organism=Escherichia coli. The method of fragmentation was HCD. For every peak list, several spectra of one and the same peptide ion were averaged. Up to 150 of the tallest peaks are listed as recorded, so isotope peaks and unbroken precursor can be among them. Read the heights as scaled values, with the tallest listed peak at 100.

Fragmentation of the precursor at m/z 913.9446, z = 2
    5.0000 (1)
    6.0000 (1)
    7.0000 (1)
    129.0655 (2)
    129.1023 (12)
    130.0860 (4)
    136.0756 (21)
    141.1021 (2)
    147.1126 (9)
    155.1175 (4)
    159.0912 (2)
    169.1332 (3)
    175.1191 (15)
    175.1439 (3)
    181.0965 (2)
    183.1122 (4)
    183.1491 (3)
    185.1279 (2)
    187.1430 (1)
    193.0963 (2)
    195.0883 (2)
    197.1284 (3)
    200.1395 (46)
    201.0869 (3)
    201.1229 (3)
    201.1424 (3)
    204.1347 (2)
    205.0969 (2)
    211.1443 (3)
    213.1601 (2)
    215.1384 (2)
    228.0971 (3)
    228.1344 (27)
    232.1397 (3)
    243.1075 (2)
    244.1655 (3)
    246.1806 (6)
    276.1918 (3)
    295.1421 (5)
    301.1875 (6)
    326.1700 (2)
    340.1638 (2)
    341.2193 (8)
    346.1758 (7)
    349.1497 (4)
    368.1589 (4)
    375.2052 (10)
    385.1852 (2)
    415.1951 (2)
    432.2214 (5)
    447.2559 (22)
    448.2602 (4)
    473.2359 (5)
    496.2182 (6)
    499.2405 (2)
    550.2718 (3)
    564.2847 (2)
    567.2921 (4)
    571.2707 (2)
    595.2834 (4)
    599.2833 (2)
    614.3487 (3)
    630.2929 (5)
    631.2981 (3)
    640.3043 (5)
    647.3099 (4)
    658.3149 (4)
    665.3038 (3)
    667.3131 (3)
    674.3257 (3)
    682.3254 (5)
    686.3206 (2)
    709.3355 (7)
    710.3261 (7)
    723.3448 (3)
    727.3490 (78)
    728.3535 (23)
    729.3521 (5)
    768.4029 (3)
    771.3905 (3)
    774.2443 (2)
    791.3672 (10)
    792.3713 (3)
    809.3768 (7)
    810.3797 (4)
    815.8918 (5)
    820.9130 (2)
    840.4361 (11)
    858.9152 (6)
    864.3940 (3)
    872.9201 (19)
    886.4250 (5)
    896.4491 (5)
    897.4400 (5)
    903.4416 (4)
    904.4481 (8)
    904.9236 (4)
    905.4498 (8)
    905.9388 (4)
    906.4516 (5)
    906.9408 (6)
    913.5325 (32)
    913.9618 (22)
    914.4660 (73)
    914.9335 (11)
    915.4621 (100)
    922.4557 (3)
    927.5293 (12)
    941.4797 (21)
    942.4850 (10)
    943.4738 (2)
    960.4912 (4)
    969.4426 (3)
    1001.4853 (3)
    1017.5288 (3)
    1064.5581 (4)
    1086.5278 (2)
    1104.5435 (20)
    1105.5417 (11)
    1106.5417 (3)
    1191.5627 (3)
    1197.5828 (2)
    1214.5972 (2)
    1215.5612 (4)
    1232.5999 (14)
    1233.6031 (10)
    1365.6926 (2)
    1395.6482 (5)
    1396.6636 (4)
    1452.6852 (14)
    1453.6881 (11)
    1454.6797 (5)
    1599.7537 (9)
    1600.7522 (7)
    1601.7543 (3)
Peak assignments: 727.3490 [y6], 200.1395 [a2], 228.1344 [b2], 728.3535 [y6 iso1], 941.4797 [y8], 136.0756 [Y immonium], 1104.5435 [y9], 1452.6852 [y12], 1232.5999 [y10], 840.4361 [y7], 1105.5417 [y9 iso1], 1453.6881 [y12 iso1], 375.2052 [b3], 791.3672 [y13-H2O++], 942.4850 [y8 iso1], 1233.6031 [y10 iso1], 1599.7537 [y13], 710.3261 [y6-NH3], 1600.7522 [y13 iso1], 709.3355 [y6-H2O], 496.2182 [int FGYQ], 630.2929 [y5], 729.3521 [y6 iso2], 1395.6482 [y11], 1454.6797 [y12 iso2], 432.2214 [b4], 368.1589 [int FGY], 904.9236 [p-H2O++], 595.2834 [b5], 349.1497 [int GYQ], 1396.6636 [y11 iso1], 1215.5612 [y10-NH3], 567.2921 [a5], 201.1424 [a2 iso1], 723.3448 [b6], 631.2981 [y5 iso1], 969.4426 [b8-H2O], 1601.7543 [y13 iso2], 211.1443 [int IP], 197.1284 [int TI-H2O], 183.1491 [int IP-CO], 1106.5417 [y9 iso2], 1214.5972 [y10-H2O], 1197.5828 [b10], 215.1384 [int TI], 415.1951 [b4-NH3], 943.4738 [y8 iso2], 205.0969 [int FG], 1086.5278 [y9-H2O], 187.1430 [int TI-CO]
Hits:
1) NIFGYQYTIPTHQGR[+31.9898] 99%
PTMs: dioxidation on R15 | Formula: C82H119N23O25 | Matched intensity: 44% | Bond coverage: 9 of 14 | Protein: Tryptophanase (tnaA, P0A853) | Species: Escherichia coli